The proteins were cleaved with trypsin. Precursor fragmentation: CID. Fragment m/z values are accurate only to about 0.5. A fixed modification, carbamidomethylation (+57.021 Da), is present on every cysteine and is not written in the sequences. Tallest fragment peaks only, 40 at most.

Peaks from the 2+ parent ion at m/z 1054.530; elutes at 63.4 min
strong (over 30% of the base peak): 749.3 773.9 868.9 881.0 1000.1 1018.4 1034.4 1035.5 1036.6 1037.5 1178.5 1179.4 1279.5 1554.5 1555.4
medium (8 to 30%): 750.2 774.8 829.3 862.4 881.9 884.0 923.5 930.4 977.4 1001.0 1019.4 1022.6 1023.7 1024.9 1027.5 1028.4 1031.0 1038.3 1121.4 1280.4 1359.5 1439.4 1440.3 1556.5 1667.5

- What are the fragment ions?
  749.3 -> y_7, 750.2 -> y_7 13C, 829.3 -> b_7, 862.4 -> y_8, 884.0 -> y_17++, 930.4 -> b_8, 977.4 -> y_9, 1034.4 -> y_10, 1121.4 -> y_11, 1178.5 -> y_12, 1179.4 -> y_12 13C, 1279.5 -> y_13, 1280.4 -> y_13 13C, 1359.5 -> b_13, 1439.4 -> y_14, 1440.3 -> y_14 13C, 1554.5 -> y_15, 1555.4 -> y_15 13C

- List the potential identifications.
  ILDVLDCTGSGDIDTSTVVK (99%)

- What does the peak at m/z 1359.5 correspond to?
  m/z 1359.5 is identified as b_13, representing the first 13 residues (ILDVLDCTGSGDI), charge 1+.

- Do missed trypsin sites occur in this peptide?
  Missed cleavages: none.

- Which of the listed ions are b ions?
  b7, b8 and b13.

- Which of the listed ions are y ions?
  y7, y8, y9, y10, y11, y12, y13, y14, y15 and y17.